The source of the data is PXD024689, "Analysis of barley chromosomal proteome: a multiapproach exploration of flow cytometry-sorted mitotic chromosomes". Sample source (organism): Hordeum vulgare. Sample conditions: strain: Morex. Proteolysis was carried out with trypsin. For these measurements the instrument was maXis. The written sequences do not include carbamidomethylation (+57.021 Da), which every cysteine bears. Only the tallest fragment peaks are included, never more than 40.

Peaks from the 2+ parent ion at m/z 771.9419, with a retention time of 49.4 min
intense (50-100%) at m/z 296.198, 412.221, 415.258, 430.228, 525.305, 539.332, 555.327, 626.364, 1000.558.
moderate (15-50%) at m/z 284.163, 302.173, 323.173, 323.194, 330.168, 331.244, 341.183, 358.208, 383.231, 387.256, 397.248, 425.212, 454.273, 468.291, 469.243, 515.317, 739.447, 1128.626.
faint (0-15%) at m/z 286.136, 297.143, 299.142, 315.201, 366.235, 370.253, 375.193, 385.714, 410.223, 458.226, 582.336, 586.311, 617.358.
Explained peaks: 468.29 = y4 | 555.33 = y5 | 626.36 = y6 | 739.45 = y7 | 1000.56 = y10 | 1128.63 = y12 | 415.26 = b4 | 296.20 = b3-H2O | 397.25 = b4-H2O | 454.27 = b5-H2O | 525.31 = b6-H2O | 582.34 = b7-H2O | 284.16 = int SIT-H2O | 302.17 = int SIT
Candidate: ISITGAGGFIASHIAK
Estimated confidence: high, 90%
PTMs: none; Chemical formula: C70H115N19O20; Monoisotopic mass: 1541.8566 Da; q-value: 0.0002; Protein match: NAD-dependent epimerase/dehydratase domain-containing protein (LOC123399930, A0A8I7BEY5); Position in protein: 25-40; Precursor neutral mass: 1541.869 Da; Order not fixed by the main ion series: I1-T4, G5-A6, G7-F9, H13-K16